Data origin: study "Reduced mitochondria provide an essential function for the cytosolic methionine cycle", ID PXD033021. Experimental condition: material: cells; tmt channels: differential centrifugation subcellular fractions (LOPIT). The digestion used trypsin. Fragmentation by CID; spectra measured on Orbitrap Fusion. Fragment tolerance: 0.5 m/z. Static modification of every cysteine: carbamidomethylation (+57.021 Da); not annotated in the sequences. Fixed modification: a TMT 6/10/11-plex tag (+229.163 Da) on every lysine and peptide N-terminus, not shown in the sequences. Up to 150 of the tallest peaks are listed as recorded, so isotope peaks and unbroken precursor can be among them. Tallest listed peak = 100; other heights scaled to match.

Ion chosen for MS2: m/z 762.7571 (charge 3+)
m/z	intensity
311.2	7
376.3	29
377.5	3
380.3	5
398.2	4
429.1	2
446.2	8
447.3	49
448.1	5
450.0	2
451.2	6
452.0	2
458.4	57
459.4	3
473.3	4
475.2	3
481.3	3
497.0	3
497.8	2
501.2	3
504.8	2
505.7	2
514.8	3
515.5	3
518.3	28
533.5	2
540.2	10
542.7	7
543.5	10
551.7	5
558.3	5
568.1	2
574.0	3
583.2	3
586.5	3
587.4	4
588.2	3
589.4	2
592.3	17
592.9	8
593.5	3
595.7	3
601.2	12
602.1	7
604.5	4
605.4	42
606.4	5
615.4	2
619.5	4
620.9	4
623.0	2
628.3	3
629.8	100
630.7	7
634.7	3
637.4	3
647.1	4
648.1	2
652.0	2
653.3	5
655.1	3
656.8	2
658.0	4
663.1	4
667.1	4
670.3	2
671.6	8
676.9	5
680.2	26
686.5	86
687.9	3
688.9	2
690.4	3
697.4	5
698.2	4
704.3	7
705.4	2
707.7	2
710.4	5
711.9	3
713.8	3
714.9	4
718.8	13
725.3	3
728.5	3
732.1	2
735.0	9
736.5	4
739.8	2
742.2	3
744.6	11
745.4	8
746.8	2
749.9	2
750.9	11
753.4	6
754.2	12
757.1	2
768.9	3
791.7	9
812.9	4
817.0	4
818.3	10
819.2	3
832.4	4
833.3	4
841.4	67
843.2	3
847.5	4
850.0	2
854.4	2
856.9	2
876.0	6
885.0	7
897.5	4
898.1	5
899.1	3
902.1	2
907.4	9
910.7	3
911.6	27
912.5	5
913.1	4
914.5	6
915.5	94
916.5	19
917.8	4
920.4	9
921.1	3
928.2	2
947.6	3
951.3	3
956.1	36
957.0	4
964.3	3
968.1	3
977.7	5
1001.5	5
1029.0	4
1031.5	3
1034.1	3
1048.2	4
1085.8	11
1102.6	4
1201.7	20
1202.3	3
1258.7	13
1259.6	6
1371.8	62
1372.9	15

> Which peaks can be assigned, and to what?
m/z 376.3: y1
m/z 447.3: y2
m/z 518.3: y3
m/z 605.4: y4
m/z 818.3: y7
m/z 915.5: y8
m/z 458.4: y8 2+
m/z 1085.8: y10
m/z 543.5: y10 2+
m/z 592.9: y11 2+
m/z 854.4: b5
m/z 1001.5: b6
m/z 1102.6: b7
m/z 1201.7: b8
m/z 1258.7: b9
m/z 629.8: b9 2+
m/z 1371.8: b10
m/z 686.5: b10 2+
m/z 735.0: b11 2+
m/z 841.4: b14 2+
m/z 920.4: b16 2+
m/z 956.1: b17 2+
m/z 744.6: y6-NH3
m/z 446.2: b2-H2O
m/z 911.6: b16-H2O 2+
m/z 377.5: y1 isotope
m/z 448.1: y2 isotope
m/z 606.4: y4 isotope
m/z 819.2: y7 isotope
m/z 916.5: y8 isotope
m/z 1259.6: b9 isotope
m/z 1372.9: b10 isotope

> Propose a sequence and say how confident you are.
SFFNEFTVGLPGGVSAAK
Estimated confidence: very high, 99%

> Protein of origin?
glycine dehydrogenase (aminomethyl-transferring) (PAPYR_3126, A0ABQ8UMW0), residues 410 to 427; it is shared, with other genes numbering 1.

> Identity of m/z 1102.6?
Identity of m/z 1102.6: b7 - the first 7 residues (SFFNEFT), charge 1+.

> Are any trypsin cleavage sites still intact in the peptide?
Count: 0.